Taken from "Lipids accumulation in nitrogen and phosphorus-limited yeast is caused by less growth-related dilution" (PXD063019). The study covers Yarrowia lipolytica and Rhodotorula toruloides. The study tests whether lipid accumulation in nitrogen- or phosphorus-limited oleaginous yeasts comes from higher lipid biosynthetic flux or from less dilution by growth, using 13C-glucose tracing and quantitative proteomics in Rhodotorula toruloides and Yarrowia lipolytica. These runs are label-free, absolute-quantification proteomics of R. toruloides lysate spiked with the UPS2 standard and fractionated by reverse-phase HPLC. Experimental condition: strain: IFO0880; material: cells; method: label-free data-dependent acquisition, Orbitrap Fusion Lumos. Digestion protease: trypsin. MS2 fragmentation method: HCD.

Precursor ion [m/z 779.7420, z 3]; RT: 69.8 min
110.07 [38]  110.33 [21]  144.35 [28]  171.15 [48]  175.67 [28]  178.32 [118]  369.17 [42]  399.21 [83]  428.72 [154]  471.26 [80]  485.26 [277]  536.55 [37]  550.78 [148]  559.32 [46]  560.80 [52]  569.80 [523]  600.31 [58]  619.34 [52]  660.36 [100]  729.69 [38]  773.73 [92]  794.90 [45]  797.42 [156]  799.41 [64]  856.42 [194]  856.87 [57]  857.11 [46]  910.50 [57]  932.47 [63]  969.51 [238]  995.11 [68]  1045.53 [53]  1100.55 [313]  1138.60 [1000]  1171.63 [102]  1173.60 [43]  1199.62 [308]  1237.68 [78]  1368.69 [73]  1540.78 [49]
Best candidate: RALDSGAQGLMVPMIHTAELAR
Probability: 0.90
Alternative assignments: none
Modified residues: none
Calculated mass: 2336.2093 Da
Share of listed intensity explained: 85%
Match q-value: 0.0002
Order not fixed by the main ion series: R1-G6, A7-Q8, P13-M14, A18-R22
Fragment ions: [(1138.60, "y(10)"), (569.80, "y(10)(2+)"), (1100.55, "b(11)"), (1199.62, "b(12)"), (485.26, "b(10)(2+)"), (969.51, "b(10)"), (856.42, "b(9)"), (797.42, "y(7)"), (428.72, "b(9)(2+)"), (550.78, "b(11)(2+)"), (660.36, "y(6)"), (773.73, "p-18(3+)"), (399.21, "y(7)(2+)"), (471.26, "y(4)-17"), (1237.68, "y(11)"), (1368.69, "y(12)"), (799.41, "b(8)"), (932.47, "y(18)-18(2+)"), (600.31, "b(6)"), (910.50, "y(8)"), (619.34, "y(11)(2+)"), (560.80, "y(10)-18(2+)"), (1540.78, "b(15)"), (559.32, "y(5)"), (110.07, "imm H")]